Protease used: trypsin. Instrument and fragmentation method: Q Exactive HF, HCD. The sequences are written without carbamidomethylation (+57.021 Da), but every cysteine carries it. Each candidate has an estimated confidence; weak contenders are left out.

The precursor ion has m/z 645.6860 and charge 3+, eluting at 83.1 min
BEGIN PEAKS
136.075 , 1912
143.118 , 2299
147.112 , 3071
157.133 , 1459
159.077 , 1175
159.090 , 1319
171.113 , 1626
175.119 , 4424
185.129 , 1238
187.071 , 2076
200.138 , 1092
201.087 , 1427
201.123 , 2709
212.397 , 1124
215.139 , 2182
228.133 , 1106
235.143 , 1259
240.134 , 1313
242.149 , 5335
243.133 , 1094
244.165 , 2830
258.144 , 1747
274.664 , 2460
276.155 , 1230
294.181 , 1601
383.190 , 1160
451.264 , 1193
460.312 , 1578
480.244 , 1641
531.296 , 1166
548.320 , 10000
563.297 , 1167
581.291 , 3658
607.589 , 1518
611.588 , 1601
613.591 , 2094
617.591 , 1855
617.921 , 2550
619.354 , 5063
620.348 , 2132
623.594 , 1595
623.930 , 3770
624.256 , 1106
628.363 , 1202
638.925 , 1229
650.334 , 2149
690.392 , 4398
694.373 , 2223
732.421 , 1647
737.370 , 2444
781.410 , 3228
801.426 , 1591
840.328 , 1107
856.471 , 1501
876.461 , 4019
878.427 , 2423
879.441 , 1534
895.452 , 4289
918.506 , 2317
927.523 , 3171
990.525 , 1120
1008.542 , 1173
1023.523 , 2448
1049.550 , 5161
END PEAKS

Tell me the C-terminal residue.
Lysine [K].

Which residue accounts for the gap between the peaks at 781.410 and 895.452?
The gap is 114.042, which matches asparagine (N), residue mass 114.043.

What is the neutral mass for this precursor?
1934.036 Da, found by subtracting 1.00728 from the m/z and multiplying the difference by 3.

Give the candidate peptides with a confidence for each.
1. AVEKLSVEALNSLTGEFK | firm

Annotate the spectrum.
143.118 is a2, 147.112 is y1, 171.113 is b2, 294.181 is y2, 480.244 is y4, 581.291 is y5, 628.363 is b6, 694.373 is y6, 781.410 is y7, 856.471 is b8, 878.427 is y8-NH3, 895.452 is y8, 927.523 is b9, 990.525 is y9-H2O, 1008.542 is y9

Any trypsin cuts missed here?
Cleavage did not occur after K4; the total is 1.

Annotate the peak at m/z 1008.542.
The ion at m/z 1008.542 is y9, corresponding to the last 9 residues (LNSLTGEFK), charge 1+.